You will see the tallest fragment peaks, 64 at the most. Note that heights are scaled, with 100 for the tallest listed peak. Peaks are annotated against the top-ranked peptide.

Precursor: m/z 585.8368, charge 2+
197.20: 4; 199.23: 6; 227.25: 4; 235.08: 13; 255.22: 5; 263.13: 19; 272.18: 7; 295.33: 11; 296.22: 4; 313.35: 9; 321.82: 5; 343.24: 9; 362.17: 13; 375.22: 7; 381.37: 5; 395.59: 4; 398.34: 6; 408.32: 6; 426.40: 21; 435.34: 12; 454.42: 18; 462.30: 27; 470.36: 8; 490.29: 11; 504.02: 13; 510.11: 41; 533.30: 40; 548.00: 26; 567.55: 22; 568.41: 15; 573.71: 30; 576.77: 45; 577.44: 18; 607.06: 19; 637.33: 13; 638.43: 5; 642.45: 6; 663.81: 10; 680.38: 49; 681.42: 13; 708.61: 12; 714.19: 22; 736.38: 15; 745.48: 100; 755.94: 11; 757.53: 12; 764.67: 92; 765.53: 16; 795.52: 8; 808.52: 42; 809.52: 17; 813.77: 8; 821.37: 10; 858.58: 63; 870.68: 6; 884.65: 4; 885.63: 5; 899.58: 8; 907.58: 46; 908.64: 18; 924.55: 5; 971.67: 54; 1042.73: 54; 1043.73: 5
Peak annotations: 272.18 y(2), 435.34 y(3), 745.48 y(5), 858.58 y(6), 971.67 y(7), 1042.73 y(8), 313.35 b(3), 426.40 b(4), 899.58 b(7), 255.22 y(2)-NH3, 295.33 b(3)-H2O, 408.32 b(4)-H2O, 398.34 a(4), 576.77 precursor-H2O++, 1043.73 y(8) 13C
Suggested sequence: KAIIYFYPR
Assignment confidence: 0.99
PTMs: none | Formula: C59H87N13O12 | Calculated monoisotopic mass: 1169.6597 Da | Precursor error: -0.6 ppm | Protein: thioredoxin-dependent peroxiredoxin (NWMN_1755, A0A0H3K9A6) | Position in protein: 30-38 | Taxon: Staphylococcus aureus

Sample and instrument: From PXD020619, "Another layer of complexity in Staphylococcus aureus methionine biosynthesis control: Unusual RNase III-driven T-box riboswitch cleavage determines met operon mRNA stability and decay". Sample organism: Staphylococcus aureus subsp. aureus str. Newman. Sample details: strain: Newman; material: cells; medium: chemically defined medium without methionine; treatment: methionine addition after methionine deprivation; dose: 10 mM methionine. The protein sample was treated with trypsin for digestion. Fragment m/z values are accurate only to about 0.5.